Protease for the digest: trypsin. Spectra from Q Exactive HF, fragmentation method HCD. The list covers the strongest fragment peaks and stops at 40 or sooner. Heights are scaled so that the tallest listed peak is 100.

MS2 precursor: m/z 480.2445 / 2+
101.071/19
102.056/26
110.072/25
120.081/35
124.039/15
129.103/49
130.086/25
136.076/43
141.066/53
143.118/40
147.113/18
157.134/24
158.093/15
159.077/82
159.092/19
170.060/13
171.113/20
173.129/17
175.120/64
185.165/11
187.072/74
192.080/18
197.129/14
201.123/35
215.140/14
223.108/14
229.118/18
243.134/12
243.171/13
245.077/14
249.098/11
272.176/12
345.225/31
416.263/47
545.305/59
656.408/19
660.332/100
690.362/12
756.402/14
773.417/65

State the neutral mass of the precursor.
The neutral mass is 958.474 Da, from (m/z − 1.00728) × 2.

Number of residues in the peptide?
9 residues long.

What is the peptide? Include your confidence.
GELDEAGLR (prob. 0.99)

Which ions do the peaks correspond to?
102.06 (E immonium); 143.12 (internal GL-CO); 158.09 (y1-NH3+); 159.08 (a2+); 171.11 (internal GL); 175.12 (y1+); 187.07 (b2+); 201.12 (internal LD-CO); 215.14 (internal EL-CO); 229.12 (internal LD); 243.13 (internal EL); 245.08 (internal DE); 345.23 (y3+); 416.26 (y4+); 545.31 (y5+); 660.33 (y6+); 773.42 (y7+)

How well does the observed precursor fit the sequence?
With a calculated m/z of 480.2433, the error comes to +2.6 ppm.

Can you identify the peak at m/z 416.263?
At m/z 416.263 the ion is y4+, which denotes the last 4 residues (AGLR), charge 1+.

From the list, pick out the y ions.
y1, y3, y4, y5, y6 and y7.